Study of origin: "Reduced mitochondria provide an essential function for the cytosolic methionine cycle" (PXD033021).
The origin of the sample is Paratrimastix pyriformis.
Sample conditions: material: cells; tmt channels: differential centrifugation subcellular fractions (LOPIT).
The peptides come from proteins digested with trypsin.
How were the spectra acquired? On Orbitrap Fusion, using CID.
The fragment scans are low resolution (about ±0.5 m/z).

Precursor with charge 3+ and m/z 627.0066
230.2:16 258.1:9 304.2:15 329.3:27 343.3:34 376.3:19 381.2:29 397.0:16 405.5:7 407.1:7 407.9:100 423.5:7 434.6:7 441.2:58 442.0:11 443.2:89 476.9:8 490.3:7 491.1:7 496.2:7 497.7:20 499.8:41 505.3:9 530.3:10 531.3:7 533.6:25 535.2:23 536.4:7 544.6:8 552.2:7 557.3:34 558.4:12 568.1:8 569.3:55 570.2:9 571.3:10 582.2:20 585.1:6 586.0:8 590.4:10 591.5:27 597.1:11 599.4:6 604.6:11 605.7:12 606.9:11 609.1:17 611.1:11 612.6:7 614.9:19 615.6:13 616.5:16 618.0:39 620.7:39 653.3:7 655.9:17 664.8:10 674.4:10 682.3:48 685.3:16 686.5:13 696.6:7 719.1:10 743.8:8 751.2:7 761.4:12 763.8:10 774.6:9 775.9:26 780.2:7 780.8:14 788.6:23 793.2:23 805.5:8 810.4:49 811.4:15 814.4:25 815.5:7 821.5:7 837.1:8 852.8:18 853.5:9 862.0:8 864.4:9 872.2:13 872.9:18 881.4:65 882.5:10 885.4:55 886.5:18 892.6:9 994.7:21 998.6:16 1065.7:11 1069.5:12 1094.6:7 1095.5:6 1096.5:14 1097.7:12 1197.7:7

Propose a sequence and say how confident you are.
(tmt)-VPMQEALAQLQHER
Certainty: very high, 99%

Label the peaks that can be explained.
y(2) +ER 304.2, y(3) +H 441.2, y(4) +Q 569.3, y(5) +L 682.3, y(6) +Q 810.4, y(7) +A 881.4, y(8)²⁺ +L 497.7, y(9) +A 1065.7, y(9)²⁺ 533.6, y(13)²⁺ 775.9, b(1) +(tmt)-V 329.3, b(3) +PM 557.3, b(4) +Q 685.3, b(4)²⁺ 343.3, b(5) +E 814.4, b(5)²⁺ 407.9, b(6) +A 885.4, b(6)²⁺ 443.2, b(7) +L 998.6, b(7)²⁺ 499.8, b(8) +A 1069.5, b(8)²⁺ 535.2, b(9) +Q 1197.7, b(9)²⁺ 599.4, b(10)²⁺ +L 655.9, b(12)²⁺ +QH 788.6, y(4)-NH3 552.2, y(7)-NH3 864.4, b(3)+i 558.4, y(4)+i 570.2, y(6)+i 811.4, b(5)+i 815.5, y(7)+i 882.5, b(6)+i 886.5